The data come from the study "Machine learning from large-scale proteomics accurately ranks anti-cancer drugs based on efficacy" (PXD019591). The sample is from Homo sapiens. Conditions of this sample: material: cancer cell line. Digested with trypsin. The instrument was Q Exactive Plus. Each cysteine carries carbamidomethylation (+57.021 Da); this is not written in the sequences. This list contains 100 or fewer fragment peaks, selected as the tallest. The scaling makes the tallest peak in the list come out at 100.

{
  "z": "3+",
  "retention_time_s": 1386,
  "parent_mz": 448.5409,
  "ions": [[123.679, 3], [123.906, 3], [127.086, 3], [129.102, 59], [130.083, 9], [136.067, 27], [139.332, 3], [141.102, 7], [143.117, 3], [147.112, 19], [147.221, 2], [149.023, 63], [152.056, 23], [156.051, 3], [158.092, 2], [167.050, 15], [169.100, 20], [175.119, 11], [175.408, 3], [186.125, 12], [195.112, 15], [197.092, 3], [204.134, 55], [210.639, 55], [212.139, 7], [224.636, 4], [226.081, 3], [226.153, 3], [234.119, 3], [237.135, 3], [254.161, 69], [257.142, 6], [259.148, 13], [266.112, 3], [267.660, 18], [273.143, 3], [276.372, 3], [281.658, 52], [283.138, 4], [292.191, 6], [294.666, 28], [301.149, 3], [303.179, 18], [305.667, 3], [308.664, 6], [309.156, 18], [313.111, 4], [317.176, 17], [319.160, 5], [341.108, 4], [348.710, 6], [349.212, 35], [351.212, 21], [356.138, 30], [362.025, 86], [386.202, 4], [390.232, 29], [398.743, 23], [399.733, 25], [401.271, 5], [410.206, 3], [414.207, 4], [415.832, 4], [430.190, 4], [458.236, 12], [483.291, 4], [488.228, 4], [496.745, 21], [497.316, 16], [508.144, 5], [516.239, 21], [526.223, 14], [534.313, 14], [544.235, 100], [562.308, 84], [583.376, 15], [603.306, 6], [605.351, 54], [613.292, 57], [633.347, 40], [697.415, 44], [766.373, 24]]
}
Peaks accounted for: y1 +K at 147.112, y2 +G at 204.134, y3 +D at 319.160, y6(2+) +PS[Phospho]Q at 356.138, b2 +PR at 254.161, b3 +P at 351.212, b4(2+) +P at 224.636, b5 +N at 562.308, b5(2+) at 281.658, b6 +A at 633.347, b6(2+) at 317.176, y1-18 at 129.102, y2-18 at 186.125, y3-18 at 301.149, y4-17 at 430.190, y5-98 at 516.239, y6-98 at 613.292, y10-98(2+) at 496.745, b2-17 at 237.135, b5-17(2+) at 273.143, b6-17(2+) at 308.664, a5 at 534.313, a6 at 605.351, PNA internal at 283.138, PPN internal at 309.156, PS[Phospho]QD internal at 508.144
Proposed peptides: {"PRPPNAPS[Phospho]QDGK": "high, 99%"}
Elemental formula: C53H87N18O21P
Calculated monoisotopic mass: 1342.6031 Da
Mass error: -1.6 ppm
Share of listed intensity explained: 44%
Backbone bonds with an ion: 8 of 11
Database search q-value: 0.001
Protein: Y-box-binding protein 3 (YBX3, P16989)
Position in protein: 339-350
Measured neutral mass: 1342.601 Da